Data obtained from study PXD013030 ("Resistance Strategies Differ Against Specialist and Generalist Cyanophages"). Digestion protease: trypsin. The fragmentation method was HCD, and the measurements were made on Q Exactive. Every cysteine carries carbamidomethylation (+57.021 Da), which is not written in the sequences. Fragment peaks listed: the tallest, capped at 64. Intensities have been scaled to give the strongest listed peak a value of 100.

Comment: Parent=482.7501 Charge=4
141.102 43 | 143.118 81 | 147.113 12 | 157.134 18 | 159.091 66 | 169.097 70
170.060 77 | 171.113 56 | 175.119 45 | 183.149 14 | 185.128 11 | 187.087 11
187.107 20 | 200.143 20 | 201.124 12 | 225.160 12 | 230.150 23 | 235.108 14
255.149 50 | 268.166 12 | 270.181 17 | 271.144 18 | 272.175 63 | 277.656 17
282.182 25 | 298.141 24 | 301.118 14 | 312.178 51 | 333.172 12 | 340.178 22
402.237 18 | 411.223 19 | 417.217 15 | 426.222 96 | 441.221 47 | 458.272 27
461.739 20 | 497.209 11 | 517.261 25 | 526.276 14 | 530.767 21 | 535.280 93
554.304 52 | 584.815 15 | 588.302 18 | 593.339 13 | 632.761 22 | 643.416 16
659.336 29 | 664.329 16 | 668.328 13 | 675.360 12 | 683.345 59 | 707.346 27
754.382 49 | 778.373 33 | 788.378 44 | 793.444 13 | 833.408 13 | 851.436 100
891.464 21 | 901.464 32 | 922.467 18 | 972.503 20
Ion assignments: immonium W (159.091) | y(1) (175.119) | int. GPI (268.166) | a(2) (272.175) | y(4) 2+ (277.656) | int. PIA (282.182) | int. PAE (298.141) | y(2) (312.178) | y(5)-H2O 2+ (333.172) | int. PAEL (411.223) | y(7)-H2O 2+ (417.217) | y(7) 2+ (426.222) | y(3) (441.221) | y(8) 2+ (461.739) | b(10)-NH3 2+ (530.767) | y(4) (554.304) | y(5) (683.345) | y(6) (754.382) | y(7) (851.436) | y(8) (922.467)
Candidates:
- WLSTNHGPIAPAELEHR, secure
Modifications: none; Elemental formula: C86H130N26O25; Calculated mass: 1926.9700 Da; Share of listed intensity explained: 41%; Bonds covered: 8 of 16; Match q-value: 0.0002; Precursor neutral mass: 1926.971 Da; Order not shown by the fragments: W1-I9